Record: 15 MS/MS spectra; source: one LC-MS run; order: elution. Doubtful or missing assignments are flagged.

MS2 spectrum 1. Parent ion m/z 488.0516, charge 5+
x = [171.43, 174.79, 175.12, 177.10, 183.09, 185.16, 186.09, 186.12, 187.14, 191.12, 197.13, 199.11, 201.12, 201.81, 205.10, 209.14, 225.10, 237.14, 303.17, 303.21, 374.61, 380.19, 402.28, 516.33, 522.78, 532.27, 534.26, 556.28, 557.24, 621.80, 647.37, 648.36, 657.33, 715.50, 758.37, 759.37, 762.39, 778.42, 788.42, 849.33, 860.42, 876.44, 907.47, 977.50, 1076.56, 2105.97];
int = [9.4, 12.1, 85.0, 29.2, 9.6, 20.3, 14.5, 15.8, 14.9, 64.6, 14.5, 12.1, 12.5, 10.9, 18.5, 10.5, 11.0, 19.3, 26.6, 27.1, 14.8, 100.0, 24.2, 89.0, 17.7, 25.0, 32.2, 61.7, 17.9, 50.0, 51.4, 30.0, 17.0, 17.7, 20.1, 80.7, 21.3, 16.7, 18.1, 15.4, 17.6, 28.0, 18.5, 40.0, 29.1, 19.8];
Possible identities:
* YKQGGVASGFQHVVTNDMNVKR via the M+1 peak, probability 0.90
PTMs: none; Taxon: Salmo salar
Peaks accounted for:
175.12	y1
303.21	y2
402.28	y3
516.33	y4
534.26	b5
621.80	b12-H2O^2+
647.37	y5
762.39	y6
876.44	y7
977.50	y8
1076.56	y9

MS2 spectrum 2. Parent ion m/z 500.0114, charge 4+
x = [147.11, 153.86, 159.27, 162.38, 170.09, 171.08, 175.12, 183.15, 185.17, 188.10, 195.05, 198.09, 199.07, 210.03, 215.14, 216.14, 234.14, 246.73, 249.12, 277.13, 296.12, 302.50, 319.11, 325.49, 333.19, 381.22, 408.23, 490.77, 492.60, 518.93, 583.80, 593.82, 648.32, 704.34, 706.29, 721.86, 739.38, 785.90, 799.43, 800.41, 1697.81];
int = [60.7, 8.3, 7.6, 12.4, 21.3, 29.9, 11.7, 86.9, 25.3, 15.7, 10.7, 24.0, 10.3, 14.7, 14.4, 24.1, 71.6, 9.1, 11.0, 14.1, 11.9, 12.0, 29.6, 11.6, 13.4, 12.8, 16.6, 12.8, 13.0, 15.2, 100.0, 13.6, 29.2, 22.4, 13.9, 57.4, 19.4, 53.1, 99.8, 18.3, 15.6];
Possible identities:
* QSPIKFEGGDRTIEGFSK via the M+1 peak, probability 0.90
PTMs: none
Peaks accounted for:
147.11	y1
188.10	a2
198.09	b2-H2O
199.07	b2-NH3
215.14	int(TI)
216.14	y2-H2O
234.14	y2
296.12	b3-NH3
381.22	y3
408.23	b4-H2O
583.80	y11^2+
648.32	y12^2+
721.86	y13^2+
785.90	y14^2+

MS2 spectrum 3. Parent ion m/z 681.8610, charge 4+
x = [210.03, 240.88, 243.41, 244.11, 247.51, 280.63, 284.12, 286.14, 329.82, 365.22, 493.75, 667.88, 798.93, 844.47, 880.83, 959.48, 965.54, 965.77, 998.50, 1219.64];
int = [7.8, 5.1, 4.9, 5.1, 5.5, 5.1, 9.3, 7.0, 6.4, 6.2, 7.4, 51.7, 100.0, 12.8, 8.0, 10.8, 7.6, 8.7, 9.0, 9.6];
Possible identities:
* VQLRPTIRPASDFDPADDAQNLRK via the M+1 peak, probability 0.60
* none of these, probability 0.40
Peaks accounted for:
284.12	int(DPA)
365.22	y6^2+
667.88	b12^2+
798.93	b14^2+
844.47	y7
959.48	y8

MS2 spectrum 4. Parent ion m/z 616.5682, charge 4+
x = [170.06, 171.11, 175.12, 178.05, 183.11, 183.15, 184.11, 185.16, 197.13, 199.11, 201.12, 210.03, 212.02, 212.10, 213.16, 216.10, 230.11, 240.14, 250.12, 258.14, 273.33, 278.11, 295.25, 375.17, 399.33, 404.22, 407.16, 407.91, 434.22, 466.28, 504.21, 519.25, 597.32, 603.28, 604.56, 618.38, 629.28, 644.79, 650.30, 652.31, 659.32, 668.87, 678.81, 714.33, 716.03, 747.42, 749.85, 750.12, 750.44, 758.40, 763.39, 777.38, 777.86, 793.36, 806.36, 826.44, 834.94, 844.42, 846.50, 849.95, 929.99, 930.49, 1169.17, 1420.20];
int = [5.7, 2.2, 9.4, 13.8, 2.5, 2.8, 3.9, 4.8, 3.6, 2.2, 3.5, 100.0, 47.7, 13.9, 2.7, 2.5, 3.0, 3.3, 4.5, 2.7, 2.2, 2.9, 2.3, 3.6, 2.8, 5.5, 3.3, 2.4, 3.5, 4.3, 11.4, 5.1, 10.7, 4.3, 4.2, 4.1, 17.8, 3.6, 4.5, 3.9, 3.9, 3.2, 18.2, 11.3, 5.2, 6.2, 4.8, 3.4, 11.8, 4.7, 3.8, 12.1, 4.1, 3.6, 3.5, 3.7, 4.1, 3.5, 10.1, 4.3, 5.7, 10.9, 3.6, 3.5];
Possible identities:
* VPNYEPTEKDNLSQVETKLEK via the M+2 peak, probability 0.90
PTMs: none
Peaks accounted for:
197.13	b2
258.14	y2-H2O
603.28	b5
618.38	y5
747.42	y6
846.50	y7
929.99	y16^2+
930.49	y16^2+ isotope

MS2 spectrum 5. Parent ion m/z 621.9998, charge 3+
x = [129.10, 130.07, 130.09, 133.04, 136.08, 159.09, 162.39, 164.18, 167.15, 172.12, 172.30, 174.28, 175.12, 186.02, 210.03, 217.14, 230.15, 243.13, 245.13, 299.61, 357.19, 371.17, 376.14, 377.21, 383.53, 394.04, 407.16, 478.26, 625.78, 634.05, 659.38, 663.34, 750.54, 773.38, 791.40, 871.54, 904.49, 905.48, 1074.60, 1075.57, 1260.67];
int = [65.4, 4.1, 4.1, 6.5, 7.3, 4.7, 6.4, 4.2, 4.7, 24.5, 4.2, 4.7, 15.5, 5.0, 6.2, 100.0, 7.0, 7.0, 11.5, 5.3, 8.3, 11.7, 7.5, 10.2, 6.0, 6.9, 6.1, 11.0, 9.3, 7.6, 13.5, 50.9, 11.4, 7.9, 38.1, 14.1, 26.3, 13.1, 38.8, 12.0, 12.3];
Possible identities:
* MLETKWGLLQGQTTTR via the M+1 peak, probability 0.99
PTMs: none; Taxon: Salmo salar
Peaks accounted for:
159.09	immonium W
175.12	y1
217.14	a2
230.15	int(TK)
243.13	int(LE)
245.13	b2
357.19	int(WGL)
377.21	y3
478.26	y4
663.34	y6
773.38	y7-H2O
791.40	y7
904.49	y8
1074.60	y10
1260.67	y11

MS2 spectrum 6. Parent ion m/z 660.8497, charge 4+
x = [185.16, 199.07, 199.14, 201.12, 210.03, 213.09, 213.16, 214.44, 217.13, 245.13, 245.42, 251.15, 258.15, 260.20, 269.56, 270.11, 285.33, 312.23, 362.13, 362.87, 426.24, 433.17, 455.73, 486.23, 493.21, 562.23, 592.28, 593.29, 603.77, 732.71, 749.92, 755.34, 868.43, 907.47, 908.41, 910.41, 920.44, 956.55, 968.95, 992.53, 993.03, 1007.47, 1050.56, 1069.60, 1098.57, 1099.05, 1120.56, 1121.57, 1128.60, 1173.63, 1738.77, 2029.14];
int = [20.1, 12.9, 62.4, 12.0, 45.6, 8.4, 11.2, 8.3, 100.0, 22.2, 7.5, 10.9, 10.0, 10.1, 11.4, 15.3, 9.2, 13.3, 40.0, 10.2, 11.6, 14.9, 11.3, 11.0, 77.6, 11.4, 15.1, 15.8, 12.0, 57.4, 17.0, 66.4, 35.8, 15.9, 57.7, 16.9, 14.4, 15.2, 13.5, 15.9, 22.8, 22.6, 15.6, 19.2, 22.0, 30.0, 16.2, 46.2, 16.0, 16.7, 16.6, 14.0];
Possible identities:
* AKPFPDGLAEDIEKGDVSPRQELK via the M+1 peak, probability 0.90
PTMs: none; Taxon: Salmo salar
Peaks accounted for:
260.20	y2
732.71	y20^3+
749.92	y13^2+
907.47	y16^2+
956.55	y8
992.53	y18^2+
993.03	y18^2+ isotope
1098.57	y20^2+
1128.60	y10

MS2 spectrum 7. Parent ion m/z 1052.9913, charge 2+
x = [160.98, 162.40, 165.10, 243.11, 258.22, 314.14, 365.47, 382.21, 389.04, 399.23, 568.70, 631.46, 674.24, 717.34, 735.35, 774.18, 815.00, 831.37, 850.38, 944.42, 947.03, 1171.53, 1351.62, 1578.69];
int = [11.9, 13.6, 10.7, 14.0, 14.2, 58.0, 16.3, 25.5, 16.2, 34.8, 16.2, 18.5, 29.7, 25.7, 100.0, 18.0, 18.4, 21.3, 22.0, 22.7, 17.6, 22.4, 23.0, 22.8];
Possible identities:
* AGANIVGINC(cam)HFDPMTC(cam)VK via the M+1 peak, probability 0.60
* none of these, probability 0.40
Peaks accounted for:
243.11	int(GAN)
314.14	b4
717.34	y6-H2O
735.35	y6
850.38	y7
944.42	y16-NH3^2+
1351.62	b13-H2O
1578.69	y13

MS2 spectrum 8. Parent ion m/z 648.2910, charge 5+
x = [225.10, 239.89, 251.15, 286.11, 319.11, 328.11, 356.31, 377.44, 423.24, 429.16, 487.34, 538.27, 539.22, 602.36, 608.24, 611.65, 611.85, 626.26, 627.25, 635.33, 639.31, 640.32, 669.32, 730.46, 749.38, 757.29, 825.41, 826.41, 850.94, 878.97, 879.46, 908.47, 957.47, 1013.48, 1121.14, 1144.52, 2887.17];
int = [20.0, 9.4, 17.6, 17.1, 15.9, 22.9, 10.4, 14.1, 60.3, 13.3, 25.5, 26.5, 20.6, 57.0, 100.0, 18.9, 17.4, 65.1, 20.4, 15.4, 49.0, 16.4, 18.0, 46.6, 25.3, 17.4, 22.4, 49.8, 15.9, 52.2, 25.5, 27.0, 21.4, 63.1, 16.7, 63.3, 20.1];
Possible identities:
* HSDQASMPDDTAAQKVC(cam)HLMGMSVTDFTR via the M+1 peak, probability 0.90
PTMs: carbamidomethylation on C17
Peaks accounted for:
225.10	b2
251.15	int(HL)
423.24	y3
429.16	int(PDDT)
538.27	y4
539.22	b5
608.24	b6-H2O
626.26	b6
639.31	y5
757.29	b7
825.41	y7
826.41	y7 isotope
1013.48	y9
1144.52	y10

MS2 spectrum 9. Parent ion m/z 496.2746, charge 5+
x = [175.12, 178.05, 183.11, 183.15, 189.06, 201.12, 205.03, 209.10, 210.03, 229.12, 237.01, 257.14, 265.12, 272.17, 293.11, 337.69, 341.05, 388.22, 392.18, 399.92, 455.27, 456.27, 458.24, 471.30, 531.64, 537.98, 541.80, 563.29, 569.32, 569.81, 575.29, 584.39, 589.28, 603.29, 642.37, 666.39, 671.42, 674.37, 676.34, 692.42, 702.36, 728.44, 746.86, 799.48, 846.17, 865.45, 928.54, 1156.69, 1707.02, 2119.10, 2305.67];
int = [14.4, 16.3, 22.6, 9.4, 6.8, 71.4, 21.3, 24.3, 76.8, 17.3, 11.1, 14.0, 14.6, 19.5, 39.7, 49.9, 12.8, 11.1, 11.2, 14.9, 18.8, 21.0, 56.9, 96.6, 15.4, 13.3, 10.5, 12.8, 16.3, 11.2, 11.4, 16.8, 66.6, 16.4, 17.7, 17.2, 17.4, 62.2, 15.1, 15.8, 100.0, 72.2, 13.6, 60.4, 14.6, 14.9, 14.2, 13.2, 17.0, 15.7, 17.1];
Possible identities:
* VSRDMLYEVVKEVQAGSLAKPR via the M+2 peak, probability 0.99
PTMs: none
Peaks accounted for:
175.12	y1
183.11	int(SL-H2O)
201.12	int(SL)
229.12	int(EV)
265.12	int(YE-CO)
272.17	y2
293.11	int(YE)
392.18	int(YEV)
455.27	y9-H2O^2+
458.24	b4
471.30	y4
569.32	y11-H2O^2+
569.81	y11-NH3^2+
584.39	y5
589.28	b5
642.37	y12^2+
671.42	y6
674.37	a6
702.36	b6
728.44	y7
799.48	y8
865.45	b15-H2O^2+

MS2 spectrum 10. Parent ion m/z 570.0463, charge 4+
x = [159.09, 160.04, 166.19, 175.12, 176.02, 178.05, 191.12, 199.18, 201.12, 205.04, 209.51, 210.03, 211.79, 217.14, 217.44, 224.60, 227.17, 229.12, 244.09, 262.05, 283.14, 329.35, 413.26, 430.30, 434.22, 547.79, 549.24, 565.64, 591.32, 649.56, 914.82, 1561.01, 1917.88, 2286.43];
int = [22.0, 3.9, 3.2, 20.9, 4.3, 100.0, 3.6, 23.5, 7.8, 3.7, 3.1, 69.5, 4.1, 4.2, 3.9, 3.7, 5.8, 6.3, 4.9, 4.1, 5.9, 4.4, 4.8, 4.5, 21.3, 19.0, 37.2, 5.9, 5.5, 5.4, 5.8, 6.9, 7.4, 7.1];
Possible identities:
* ILWVKDSDHILTTGFDQMR via the M+2 peak, probability 0.90
PTMs: none
Peaks accounted for:
159.09	immonium W
175.12	y1
199.18	a2
227.17	b2
413.26	b3
434.22	y3
547.79	b9^2+
549.24	y4

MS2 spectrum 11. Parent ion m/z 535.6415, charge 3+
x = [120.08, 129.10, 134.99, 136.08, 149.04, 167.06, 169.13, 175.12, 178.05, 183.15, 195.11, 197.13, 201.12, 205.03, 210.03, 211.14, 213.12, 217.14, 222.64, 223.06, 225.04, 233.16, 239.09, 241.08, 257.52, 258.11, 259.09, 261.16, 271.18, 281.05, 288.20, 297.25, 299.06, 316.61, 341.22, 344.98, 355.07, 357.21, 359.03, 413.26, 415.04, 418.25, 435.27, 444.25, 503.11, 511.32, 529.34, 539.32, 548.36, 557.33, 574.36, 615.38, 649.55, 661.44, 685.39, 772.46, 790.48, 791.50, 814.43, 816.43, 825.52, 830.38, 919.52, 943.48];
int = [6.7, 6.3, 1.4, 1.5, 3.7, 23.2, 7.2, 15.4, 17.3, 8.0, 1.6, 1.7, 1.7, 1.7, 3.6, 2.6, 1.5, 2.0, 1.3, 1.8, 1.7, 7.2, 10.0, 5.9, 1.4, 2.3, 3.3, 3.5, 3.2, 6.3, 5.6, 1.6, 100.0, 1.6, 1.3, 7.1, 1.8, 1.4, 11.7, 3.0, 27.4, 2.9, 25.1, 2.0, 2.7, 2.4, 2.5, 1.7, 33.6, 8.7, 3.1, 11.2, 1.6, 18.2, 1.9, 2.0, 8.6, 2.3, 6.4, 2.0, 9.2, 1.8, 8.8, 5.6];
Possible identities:
* KVESLQEEILFLR via the M+1 peak, probability 0.99
PTMs: none; Taxon: Salmo salar
Peaks accounted for:
120.08	immonium F
175.12	y1
211.14	b2-NH3
271.18	y2-NH3
288.20	y2
357.21	b3
418.25	y3-NH3
435.27	y3
444.25	b4
529.34	a5
539.32	b5-H2O
548.36	y4
557.33	b5
661.44	y5
685.39	b6
790.48	y6
814.43	b7
919.52	y7
943.48	b8

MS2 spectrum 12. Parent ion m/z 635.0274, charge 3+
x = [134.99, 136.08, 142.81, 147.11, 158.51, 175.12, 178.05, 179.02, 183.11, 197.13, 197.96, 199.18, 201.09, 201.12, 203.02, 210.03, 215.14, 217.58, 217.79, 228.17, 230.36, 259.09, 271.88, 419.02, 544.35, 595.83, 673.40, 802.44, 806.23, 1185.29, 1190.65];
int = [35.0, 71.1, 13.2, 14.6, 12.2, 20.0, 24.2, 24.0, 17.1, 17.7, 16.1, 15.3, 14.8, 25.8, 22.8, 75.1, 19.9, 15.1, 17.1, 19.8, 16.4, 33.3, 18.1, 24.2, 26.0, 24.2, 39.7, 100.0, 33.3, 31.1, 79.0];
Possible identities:
* VKEEIIGAFIEELQKR via the M+1 peak, probability 0.90
PTMs: none; Taxon: Salmo salar
Peaks accounted for:
175.12	y1
228.17	b2
544.35	y4
595.83	y10^2+
673.40	y5
802.44	y6
1190.65	y10

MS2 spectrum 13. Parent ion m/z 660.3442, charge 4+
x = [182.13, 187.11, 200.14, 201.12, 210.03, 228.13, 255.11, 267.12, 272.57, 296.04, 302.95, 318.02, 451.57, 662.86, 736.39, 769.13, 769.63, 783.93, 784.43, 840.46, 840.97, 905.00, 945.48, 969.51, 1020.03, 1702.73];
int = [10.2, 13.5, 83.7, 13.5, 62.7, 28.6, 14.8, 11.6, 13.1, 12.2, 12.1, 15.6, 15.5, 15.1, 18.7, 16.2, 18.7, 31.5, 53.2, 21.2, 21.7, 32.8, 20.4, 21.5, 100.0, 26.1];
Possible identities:
* NLANSVTEEILEKSFGQFGRLER via the M+1 peak, probability 0.65
* NLAN(deam)SVTEEILEKSFGQFGRLER, probability 0.25
The extra dalton could be deamidation or an isotope peak.
Taxon: Salmo salar
Peaks accounted for (first sequence):
187.11	int(SV)
200.14	a2
201.12	int(VT)
228.13	b2
662.86	y11^2+
783.93	y13^2+
784.43	y13^2+ isotope
840.46	y14^2+
969.51	y16^2+
1020.03	y17^2+

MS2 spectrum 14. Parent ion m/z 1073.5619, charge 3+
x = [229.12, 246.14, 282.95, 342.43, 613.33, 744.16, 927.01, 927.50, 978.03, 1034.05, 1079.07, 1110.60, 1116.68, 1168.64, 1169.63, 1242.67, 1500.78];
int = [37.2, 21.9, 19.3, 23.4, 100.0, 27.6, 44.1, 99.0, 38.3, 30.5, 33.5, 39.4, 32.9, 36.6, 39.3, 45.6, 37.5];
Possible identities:
* IRDLDSIKHLGIYNDVTLTSVEIDNFNI via the M+1 peak, probability 0.55
* none of these, probability 0.45
Peaks accounted for:
229.12	y2-NH3
246.14	y2
613.33	b5
927.01	b16^2+
927.50	b16^2+ isotope
1034.05	b18^2+
1168.64	b21-H2O^2+

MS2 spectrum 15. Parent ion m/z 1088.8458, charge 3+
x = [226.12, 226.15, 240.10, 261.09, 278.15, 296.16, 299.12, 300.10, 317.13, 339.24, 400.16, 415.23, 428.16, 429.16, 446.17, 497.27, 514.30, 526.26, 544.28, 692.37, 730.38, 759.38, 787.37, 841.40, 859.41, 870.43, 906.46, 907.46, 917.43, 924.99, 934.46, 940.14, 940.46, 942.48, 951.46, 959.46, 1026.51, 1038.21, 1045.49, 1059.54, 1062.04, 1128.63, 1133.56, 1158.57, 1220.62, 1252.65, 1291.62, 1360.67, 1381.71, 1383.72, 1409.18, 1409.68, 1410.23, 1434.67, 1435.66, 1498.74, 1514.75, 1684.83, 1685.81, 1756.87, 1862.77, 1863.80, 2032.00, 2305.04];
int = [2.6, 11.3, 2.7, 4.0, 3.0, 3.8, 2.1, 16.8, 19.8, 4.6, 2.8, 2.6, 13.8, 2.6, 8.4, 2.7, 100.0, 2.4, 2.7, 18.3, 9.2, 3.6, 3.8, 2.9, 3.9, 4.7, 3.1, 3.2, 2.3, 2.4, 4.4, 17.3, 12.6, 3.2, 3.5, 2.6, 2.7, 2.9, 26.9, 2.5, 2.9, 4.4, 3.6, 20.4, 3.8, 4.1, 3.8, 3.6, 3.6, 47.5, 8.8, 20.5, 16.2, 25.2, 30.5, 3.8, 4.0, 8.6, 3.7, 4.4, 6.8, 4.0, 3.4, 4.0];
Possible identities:
* QGMEPPTFTGWFQAWDPKLWETDPLER via the M+2 peak, probability 0.75
* QGMEPPTFTGWFQ(deam)AWDPKLWETDPLER via the M+1 peak, probability 0.15
The extra dalton could be deamidation or an isotope peak.
Taxon: Salmo salar
Peaks accounted for (first sequence):
226.15	int(PK)
261.09	int(ME)
278.15	int(PPT-H2O)
296.16	int(PPT)
299.12	b3-H2O
300.10	b3-NH3
317.13	b3
339.24	int(PKL)
428.16	b4-H2O
446.17	b4
497.27	y4-NH3
514.30	y4
544.28	int(PPTFT)
692.37	y11^2+
730.38	y6
841.40	y7-H2O
859.41	y7
942.48	y15^2+
1045.49	y8
1158.57	y9
1360.67	y22^2+
1383.72	y11
1409.18	y23^2+
1409.68	y23^2+ isotope
1498.74	y12
1684.83	y13
1862.77	b16-NH3

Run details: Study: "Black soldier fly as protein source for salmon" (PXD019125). Species of origin: Salmo salar. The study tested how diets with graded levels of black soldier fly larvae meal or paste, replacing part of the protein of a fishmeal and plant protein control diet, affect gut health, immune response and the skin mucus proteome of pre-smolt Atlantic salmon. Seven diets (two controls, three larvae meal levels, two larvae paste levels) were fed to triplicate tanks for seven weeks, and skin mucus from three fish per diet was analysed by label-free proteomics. Skin mucus soluble protein (20 µg in PBS, pH 8 with ammonium bicarbonate) digested with trypsin overnight; nanoLC (Ultimate 3000) coupled to Q Exactive LC-MS/MS; MaxQuant label-free (MaxLFQ) quantification against salmon proteome. Experimental condition: material: skin mucus; time: 7 weeks of feeding. The enzyme used for digestion was trypsin. Peptides were fragmented with HCD and the spectra were recorded on Q Exactive.